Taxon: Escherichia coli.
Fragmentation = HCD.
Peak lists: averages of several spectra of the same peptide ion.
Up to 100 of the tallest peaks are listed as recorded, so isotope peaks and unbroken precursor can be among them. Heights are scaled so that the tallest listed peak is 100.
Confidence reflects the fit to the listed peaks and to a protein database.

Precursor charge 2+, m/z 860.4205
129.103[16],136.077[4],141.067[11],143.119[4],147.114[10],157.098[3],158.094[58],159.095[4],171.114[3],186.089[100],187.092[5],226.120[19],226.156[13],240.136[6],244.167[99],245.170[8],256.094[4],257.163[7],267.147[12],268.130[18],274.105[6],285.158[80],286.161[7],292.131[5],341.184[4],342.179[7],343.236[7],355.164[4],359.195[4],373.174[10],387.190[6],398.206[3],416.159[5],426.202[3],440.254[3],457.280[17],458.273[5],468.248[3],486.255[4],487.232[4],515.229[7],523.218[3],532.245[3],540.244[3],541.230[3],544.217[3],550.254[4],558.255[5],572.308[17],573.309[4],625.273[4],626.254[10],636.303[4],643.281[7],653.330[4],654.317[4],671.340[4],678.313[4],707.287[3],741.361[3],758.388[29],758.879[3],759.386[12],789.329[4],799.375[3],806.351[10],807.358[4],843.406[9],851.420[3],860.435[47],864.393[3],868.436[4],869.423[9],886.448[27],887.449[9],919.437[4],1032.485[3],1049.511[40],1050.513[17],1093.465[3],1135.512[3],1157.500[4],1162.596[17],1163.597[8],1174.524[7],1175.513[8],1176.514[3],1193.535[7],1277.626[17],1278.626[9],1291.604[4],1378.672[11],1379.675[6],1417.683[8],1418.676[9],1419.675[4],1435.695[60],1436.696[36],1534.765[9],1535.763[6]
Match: NAVGTDLYQWDNVPK
Confidence in the match: confident
Modified residues: none; Intensity explained: 84%; Cleavages seen: 13 of 14
Fragment ions: 129.10 is y(1)-H2O | 136.08 is Y immonium | 143.12 is int AV-CO | 147.11 is y(1) | 157.10 is int VG | 158.09 is a(2) | 159.10 is W immonium | 171.11 is int AV | 186.09 is b(2) | 187.09 is b(2) isotope | 226.16 is y(2)-H2O | 244.17 is y(2) | 245.17 is y(2) isotope | 256.09 is int GTD-H2O | 257.16 is a(3) | 267.15 is b(3)-H2O | 268.13 is b(3)-NH3 | 274.11 is int GTD | 285.16 is b(3) | 286.16 is b(3) isotope | 292.13 is int YQ | 342.18 is b(4) | 343.24 is y(3) | 373.17 is int VGTD | 387.19 is int GTDL | 416.16 is int WDN | 426.20 is b(5)-NH3 | 440.25 is y(4)-NH3 | 457.28 is y(4) | 515.23 is int WDNV | 540.24 is b(6)-H2O | 541.23 is b(6)-NH3 | 544.22 is int QWDN | 558.26 is b(6) | 572.31 is y(5) | 573.31 is y(5) isotope | 653.33 is b(7)-H2O | 654.32 is b(7)-NH3 | 671.34 is b(7) | 741.36 is y(6)-NH3 | 758.39 is y(6) | 758.88 is y(13)-H2O^2+ | 759.39 is y(6) isotope | 851.42 is precursor-H2O^2+ | 860.44 is precursor^2+ | 868.44 is y(7)-H2O | 869.42 is y(7)-NH3 | 886.45 is y(7) | 887.45 is y(7) isotope | 1032.49 is y(8)-NH3 | 1049.51 is y(8) | 1050.51 is y(8) isotope | 1162.60 is y(9) | 1163.60 is y(9) isotope | 1277.63 is y(10) | 1278.63 is y(10) isotope | 1378.67 is y(11) | 1379.68 is y(11) isotope | 1417.68 is y(12)-H2O | 1418.68 is y(12)-NH3 | 1419.68 is y(12)-NH3 isotope | 1435.70 is y(12) | 1436.70 is y(12) isotope | 1534.77 is y(13) | 1535.76 is y(13) isotope